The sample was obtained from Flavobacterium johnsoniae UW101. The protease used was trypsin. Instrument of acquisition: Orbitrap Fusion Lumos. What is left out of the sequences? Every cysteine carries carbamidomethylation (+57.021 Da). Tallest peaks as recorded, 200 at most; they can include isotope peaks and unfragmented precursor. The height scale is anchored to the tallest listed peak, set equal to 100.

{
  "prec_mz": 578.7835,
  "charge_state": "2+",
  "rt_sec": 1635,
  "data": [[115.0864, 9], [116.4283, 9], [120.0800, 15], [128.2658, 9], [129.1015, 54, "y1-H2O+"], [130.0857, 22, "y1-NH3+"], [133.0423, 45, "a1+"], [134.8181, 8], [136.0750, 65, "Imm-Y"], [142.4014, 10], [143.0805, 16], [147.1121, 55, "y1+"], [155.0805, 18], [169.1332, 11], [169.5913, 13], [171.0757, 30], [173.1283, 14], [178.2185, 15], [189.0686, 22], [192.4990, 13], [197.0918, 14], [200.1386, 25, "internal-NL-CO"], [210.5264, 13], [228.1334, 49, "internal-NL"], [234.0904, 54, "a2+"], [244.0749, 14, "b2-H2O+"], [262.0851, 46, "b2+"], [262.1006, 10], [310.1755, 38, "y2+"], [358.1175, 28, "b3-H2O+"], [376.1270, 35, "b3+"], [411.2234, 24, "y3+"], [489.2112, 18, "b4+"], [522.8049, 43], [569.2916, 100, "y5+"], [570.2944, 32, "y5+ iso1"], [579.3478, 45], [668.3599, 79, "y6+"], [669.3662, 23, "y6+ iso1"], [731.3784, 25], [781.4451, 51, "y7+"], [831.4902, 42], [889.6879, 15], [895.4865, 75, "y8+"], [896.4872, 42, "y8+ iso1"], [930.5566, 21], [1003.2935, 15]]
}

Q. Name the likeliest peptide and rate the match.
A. CTNLVGTTYK
Probability: 99%

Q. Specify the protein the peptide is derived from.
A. Phospholipid/glycerol acyltransferase (Fjoh_0969, A5FLB1), residues 54 to 63.